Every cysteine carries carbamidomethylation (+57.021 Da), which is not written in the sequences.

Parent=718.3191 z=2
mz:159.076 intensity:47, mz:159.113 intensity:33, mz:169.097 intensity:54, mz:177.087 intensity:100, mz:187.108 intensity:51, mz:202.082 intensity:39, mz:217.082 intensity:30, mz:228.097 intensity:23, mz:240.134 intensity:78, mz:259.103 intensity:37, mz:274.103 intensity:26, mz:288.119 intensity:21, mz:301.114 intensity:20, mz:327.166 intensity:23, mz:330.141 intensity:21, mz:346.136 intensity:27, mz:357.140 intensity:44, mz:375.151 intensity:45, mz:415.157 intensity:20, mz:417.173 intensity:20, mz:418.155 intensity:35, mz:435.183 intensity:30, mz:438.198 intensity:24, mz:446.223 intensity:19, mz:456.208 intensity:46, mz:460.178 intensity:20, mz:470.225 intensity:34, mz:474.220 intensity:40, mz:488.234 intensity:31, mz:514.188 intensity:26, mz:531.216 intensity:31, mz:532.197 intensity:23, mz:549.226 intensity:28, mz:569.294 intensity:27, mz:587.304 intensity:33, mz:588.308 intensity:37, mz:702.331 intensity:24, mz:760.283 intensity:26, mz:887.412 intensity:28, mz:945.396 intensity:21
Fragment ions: 177.09 is y2 | 435.18 is y5 | 549.23 is y6 | 187.11 is b2 | 474.22 is b5 | 587.30 is b6 | 702.33 is b7 | 887.41 is b9 | 159.08 is y2-H2O | 274.10 is y3-NH3 | 330.14 is y4-H2O | 417.17 is y5-H2O | 418.16 is y5-NH3 | 531.22 is y6-H2O | 532.20 is y6-NH3 | 945.40 is y10-NH3 | 169.10 is b2-H2O | 240.13 is b3-H2O | 327.17 is b4-H2O | 456.21 is b5-H2O | 569.29 is b6-H2O | 159.11 is a2 | 446.22 is a5 | 202.08 is int. NS | 217.08 is int. SE | 259.10 is int. NSG | 288.12 is int. ASE | 301.11 is int. DNA | 346.14 is int. SGNS | 375.15 is int. SASE | 415.16 is int. DNAN
ID: VSASEIDNANSGNSA (very high)
Modified residues: none | Formula: C55H90N18O27 | Calculated mass: 1434.6223 Da | Precursor error: +1.0 ppm | Backbone bonds with an ion: 7 of 14 | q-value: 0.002 | Taxon: Candida parapsilosis | Observed mass: 1434.624 Da | Cleavage: one end was not made by the enzyme | Order not shown by the fragments: V1-S2, A3-E5, N8-A9, S11-N13, S14-A15

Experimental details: The specimen is from Lodderomyces parapsilosis CDC317. The protease used was trypsin. The instrument was Q Exactive.